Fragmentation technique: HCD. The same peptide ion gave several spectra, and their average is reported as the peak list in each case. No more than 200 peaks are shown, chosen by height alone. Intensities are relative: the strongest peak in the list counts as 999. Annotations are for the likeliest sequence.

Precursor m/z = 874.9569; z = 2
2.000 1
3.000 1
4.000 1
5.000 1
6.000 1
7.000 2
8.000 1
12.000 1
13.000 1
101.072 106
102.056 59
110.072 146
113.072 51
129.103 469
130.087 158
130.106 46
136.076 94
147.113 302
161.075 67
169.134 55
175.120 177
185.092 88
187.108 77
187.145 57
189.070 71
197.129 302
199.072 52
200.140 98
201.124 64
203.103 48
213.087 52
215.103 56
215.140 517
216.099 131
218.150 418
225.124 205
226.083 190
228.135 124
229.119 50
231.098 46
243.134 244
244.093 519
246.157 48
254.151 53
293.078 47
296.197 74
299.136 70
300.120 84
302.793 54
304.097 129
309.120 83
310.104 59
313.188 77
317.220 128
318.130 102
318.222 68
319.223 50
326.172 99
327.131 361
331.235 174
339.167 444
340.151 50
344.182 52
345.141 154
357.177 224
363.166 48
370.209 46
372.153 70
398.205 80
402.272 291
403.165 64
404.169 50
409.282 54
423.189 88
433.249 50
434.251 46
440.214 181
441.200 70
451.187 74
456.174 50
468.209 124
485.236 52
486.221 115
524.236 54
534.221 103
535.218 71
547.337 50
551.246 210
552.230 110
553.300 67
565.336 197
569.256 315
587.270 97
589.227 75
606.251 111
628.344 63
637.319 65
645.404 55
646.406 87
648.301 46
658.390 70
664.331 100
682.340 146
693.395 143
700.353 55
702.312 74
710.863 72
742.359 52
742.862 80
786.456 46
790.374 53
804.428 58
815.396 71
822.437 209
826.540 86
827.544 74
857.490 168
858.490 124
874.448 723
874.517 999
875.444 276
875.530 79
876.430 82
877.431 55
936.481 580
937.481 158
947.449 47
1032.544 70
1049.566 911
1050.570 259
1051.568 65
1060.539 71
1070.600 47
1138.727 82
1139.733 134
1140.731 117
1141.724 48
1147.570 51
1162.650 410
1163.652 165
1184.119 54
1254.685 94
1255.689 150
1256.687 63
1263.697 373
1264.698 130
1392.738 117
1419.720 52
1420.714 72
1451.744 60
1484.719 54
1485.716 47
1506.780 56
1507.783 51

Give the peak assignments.
y(1) +K 147.113 | y(2) +A 218.150 | y(3) +I 331.235 | y(4) +A 402.272 | y(5) +Y 565.336 | y(6) +Q 693.395 | y(7) +E 822.437 | y(8) +N 936.481 | y(9) +L 1049.566 | y(10) +I 1162.650 | y(11) +T 1263.697 | y(12) +E 1392.738 | y(13) +N 1506.780 | b(2) +EL 243.134 | b(3) +N 357.177 | b(4) +E 486.221 | b(5) +T 587.270 | b(6) +I 700.353 | y(1)-H2O 129.103 | y(1)-NH3 130.087 | y(2)-H2O 200.140 | y(2)-NH3 201.124 | y(7)-H2O 804.428 | y(9)-NH3 1032.544 | b(2)-H2O 225.124 | b(3)-H2O 339.167 | b(3)-NH3 340.151 | b(4)-H2O 468.209 | b(5)-H2O 569.256 | b(6)-H2O 682.340 | a(1) 102.056 | a(2) 215.140 | internal ET-CO 203.103 | internal ET-H2O 213.087 | internal NE-CO 216.099 | internal NE-H2O 226.083 | internal LN 228.135 | internal ET 231.098 | internal NE 244.093 | internal ETI-H2O 326.172 | internal NET-H2O 327.131 | internal ETI 344.182 | internal NET 345.141 | internal QYA 363.166 | internal NEQ 372.153 | internal LNEQ 485.236 | internal NEQY 535.218 | immonium Q 101.072 | immonium Y 136.076 | y(1)-H2O+i 130.106 | y(8)+i 937.481 | y(9)+i 1050.570 | y(9)+2i 1051.568 | y(10)+i 1163.652 | y(11)+i 1264.698 | y(13)+i 1507.783

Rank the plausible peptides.
ELNETILNEQYAIAK
Reliability: 0.99
Competing matches: none close

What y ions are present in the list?
y1, y2, y3, y4, y5, y6, y7, y8, y9, y10, y11, y12 and y13.